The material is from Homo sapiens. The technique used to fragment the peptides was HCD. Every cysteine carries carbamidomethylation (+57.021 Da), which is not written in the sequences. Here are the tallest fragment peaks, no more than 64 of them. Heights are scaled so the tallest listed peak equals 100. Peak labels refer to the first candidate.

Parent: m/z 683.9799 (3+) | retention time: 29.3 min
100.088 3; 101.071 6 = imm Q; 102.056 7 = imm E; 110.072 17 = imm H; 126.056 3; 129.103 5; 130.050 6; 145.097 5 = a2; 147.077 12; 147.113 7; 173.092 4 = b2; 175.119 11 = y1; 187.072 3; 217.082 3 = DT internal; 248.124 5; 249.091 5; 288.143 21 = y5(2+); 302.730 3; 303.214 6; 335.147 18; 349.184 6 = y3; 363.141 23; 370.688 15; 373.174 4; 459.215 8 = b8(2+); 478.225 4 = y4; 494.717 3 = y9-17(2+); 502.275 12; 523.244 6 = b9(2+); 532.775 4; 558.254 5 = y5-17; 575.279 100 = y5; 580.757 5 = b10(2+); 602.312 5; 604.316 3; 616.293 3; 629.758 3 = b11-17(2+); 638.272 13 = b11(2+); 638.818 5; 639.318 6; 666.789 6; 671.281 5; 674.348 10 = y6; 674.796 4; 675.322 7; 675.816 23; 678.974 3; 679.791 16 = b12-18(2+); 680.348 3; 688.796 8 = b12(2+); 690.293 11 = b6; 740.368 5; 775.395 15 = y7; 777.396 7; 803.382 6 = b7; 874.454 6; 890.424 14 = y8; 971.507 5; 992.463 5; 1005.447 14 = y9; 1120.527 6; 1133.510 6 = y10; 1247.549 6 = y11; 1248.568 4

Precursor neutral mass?
The expression (m/z − 1.00728) × 3 evaluates to 2048.918 Da.

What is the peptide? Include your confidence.
ATHENHLNQDDTVPESSR, 99%